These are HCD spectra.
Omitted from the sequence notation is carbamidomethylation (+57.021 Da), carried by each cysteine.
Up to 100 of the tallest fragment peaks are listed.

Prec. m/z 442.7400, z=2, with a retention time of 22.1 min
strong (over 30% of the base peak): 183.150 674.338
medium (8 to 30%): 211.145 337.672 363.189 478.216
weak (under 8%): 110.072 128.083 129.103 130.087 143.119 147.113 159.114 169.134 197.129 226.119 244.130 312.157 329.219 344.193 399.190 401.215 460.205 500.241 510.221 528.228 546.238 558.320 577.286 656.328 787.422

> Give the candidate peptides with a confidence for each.
PLPVDSEK (99%)

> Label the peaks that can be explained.
129.10 = y1-18, 130.09 = y1-17, 147.11 = y1, 169.13 = int PV-28, 183.15 = a2, 197.13 = int PV, 211.15 = b2, 312.16 = int PVD, 337.67 = y6^2+, 363.19 = y3, 399.19 = int PVDS, 460.21 = y4-18, 478.22 = y4, 528.23 = int PVDSE, 577.29 = y5, 656.33 = y6-18, 674.34 = y6, 787.42 = y7

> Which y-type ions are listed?
y1, y3, y4, y5, y6 and y7.

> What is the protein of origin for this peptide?
DNA polymerase beta (POLB, P06746), residues 310 to 317.

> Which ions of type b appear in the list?
b2.